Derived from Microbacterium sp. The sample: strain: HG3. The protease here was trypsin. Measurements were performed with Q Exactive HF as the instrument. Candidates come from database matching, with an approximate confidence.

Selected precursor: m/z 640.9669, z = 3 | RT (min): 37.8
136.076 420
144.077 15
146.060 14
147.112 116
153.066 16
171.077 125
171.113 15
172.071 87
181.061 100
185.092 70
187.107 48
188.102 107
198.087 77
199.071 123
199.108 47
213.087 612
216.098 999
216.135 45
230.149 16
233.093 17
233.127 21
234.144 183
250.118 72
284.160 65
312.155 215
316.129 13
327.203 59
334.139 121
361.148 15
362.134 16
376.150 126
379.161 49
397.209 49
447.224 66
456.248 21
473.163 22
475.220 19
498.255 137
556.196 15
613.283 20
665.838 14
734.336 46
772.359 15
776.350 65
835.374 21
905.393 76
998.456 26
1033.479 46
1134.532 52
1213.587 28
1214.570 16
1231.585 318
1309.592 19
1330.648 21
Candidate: TNYPDVPTKEYDTYSK
Match confidence: 0.99
Modifications: none
Theoretical neutral mass: 1919.8789 Da
Precursor mass error: -0.0 ppm
Share of listed intensity explained: 83%
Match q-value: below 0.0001
Precursor neutral mass: 1919.879 Da
Residues the ladder does not order: T1-N2, P4-D5
Peak annotations:
136.076 420 imm. Y
144.077 15 ?
146.060 14 ?
147.112 116 y(1)
153.066 16 ?
171.077 125 ?
171.113 15 ?
172.071 87 ?
181.061 100 ?
185.092 70 PD-CO internal
187.107 48 ?
188.102 107 a(2)
198.087 77 b(2)-H2O
199.071 123 b(2)-NH3
199.108 47 y(3) 2+
213.087 612 PD internal
216.098 999 b(2)
216.135 45 y(2)-H2O
230.149 16 TK internal
233.093 17 ?
233.127 21 ?
234.144 183 y(2)
250.118 72 ?
284.160 65 ?
312.155 215 PDV internal
316.129 13 ?
327.203 59 PTK internal
334.139 121 ?
361.148 15 b(3)-H2O
362.134 16 b(3)-NH3
376.150 126 YPD internal
379.161 49 b(3)
397.209 49 y(3)
447.224 66 ?
456.248 21 PTKE internal
473.163 22 ?
475.220 19 YPDV internal
498.255 137 y(4)
556.196 15 ?
613.283 20 y(5)
665.838 14 y(11) 2+
734.336 46 PTKEYD internal
772.359 15 ?
776.350 65 y(6)
835.374 21 b(14)-H2O 2+
905.393 76 y(7)
998.456 26 ?
1033.479 46 y(8)
1134.532 52 y(9)
1213.587 28 y(10)-H2O
1214.570 16 y(10)-NH3
1231.585 318 y(10)
1309.592 19 ?
1330.648 21 y(11)